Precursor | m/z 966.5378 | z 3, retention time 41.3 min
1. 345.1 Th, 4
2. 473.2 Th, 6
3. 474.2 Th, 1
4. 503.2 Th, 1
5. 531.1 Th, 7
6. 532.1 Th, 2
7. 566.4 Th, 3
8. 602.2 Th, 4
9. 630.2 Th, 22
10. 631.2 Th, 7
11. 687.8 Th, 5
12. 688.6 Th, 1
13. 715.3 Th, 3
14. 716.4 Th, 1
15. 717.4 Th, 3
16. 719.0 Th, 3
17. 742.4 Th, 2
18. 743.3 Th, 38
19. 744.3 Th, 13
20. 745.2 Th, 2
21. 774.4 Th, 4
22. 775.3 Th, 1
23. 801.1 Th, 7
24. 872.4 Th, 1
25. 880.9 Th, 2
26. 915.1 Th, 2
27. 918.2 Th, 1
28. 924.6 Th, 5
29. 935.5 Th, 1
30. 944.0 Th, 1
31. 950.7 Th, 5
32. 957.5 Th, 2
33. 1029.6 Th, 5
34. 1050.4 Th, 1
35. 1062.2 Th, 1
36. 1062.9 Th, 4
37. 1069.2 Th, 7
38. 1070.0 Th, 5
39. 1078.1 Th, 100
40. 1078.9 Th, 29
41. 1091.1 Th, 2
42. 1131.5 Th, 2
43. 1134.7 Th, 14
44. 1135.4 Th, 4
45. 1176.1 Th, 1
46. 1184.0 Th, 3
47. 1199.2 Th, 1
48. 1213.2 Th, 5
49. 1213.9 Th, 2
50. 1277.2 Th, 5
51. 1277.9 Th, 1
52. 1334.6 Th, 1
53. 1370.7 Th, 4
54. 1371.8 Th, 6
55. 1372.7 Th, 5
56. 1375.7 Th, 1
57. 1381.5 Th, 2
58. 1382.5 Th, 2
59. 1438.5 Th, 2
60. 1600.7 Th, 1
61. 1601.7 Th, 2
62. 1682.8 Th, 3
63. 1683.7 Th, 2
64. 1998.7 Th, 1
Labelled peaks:
473.2 y2 +PK(+229.16)
717.4 y4 +PF
774.4 y5 +G
566.4 y6²⁺ +K(+229.16)
687.8 y8²⁺ +NE
801.1 y10²⁺ +PE
880.9 y11²⁺ +C(+57.02)
924.6 y12²⁺ +S
1029.6 y14²⁺ +PI
1078.1 y15²⁺ +P
719.0 y15³⁺
1134.7 y16²⁺ +I
1184.0 y17²⁺ +V
1277.2 y18²⁺ +W
345.1 b1 +(+229.16)-D
531.1 b2 +W
630.2 b3 +V
743.3 b4 +I
1062.9 b14²⁺
1213.2 b17²⁺ +GPF
1069.2 y15-H2O²⁺
715.3 a4
474.2 y2 isotope
532.1 b2 isotope
631.2 b3 isotope
744.3 b4 isotope
775.3 y5 isotope
First choice: (+229.16)-DWVIPPISC(+57.02)PENEK(+229.16)GPFPK(+229.16)
Certainty: almost certain
Calculated monoisotopic mass: 2896.5766 Da | Precursor mass error: +5.2 ppm | Share of listed intensity explained: 72% | Bonds covered: 13 of 18 | From protein: Cadherin-1 (CDH1, P12830) | Protein positions: 155-173 | Taxon: Homo sapiens | Measured neutral mass: 2896.592 Da | Residues the ladder does not order: P6-I7, P10-E11, N12-E13, P16-F17, P18-K19

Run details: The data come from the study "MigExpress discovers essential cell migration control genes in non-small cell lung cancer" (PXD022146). Species of origin: Homo sapiens. Proteomes of 54 non-small cell lung cancer cell lines, classed by measured migration speed, were profiled to find genes whose expression differs between fast- and slow-migrating cells. Cell lines were multiplexed with TMT10plex together with a pooled reference, and each plex was fractionated before LC-MS. Recorded for this sample: material: cultured cells (cell lysate); medium: RPMI with 10% FBS. Proteolysis was carried out with trypsin. MS2 spectra: CID, acquired on Orbitrap Fusion Lumos. The fragment scans are low resolution (about ±0.5 m/z).